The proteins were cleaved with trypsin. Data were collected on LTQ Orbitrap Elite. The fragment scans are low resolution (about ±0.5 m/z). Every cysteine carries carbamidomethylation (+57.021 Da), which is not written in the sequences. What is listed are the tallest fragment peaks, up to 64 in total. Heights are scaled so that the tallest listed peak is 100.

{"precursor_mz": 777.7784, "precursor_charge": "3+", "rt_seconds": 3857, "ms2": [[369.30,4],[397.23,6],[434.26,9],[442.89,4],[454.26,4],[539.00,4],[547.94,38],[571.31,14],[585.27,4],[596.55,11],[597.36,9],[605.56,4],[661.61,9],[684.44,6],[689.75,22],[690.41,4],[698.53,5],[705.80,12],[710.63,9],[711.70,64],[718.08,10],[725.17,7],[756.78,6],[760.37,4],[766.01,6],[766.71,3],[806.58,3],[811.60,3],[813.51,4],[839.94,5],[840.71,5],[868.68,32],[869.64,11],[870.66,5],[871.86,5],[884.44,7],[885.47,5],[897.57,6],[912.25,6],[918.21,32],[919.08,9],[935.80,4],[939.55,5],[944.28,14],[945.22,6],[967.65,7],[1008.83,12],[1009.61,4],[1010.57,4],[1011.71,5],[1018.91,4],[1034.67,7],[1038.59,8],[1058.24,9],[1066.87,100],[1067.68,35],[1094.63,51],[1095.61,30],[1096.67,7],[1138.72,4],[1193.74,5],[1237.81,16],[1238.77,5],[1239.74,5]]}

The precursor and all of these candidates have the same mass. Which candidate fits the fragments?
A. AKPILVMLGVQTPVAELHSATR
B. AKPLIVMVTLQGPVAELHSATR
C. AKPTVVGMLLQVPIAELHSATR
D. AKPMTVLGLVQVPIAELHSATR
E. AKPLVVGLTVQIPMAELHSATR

C, which is AKPTVVGMLLQVPIAELHSATR.

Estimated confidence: 0.99
Annotated peaks: 434.26 y4+ | 547.94 y10++ | 571.31 y5+ | 596.55 b6+ | 661.61 y12++ | 684.44 y6+ | 711.70 y20+++ | 718.08 y13++ | 813.51 y7+ | 839.94 y15++ | 868.68 y16++ | 884.44 y8+ | 885.47 y8+ isotope | 897.57 b9+ | 918.21 y17++ | 967.65 y18++ | 1066.87 y20++ | 1094.63 y10+ | 1095.61 y10+ isotope | 1138.72 b11+ | 1193.74 y11+ | 1237.81 b12+ | 1238.77 b12+ isotope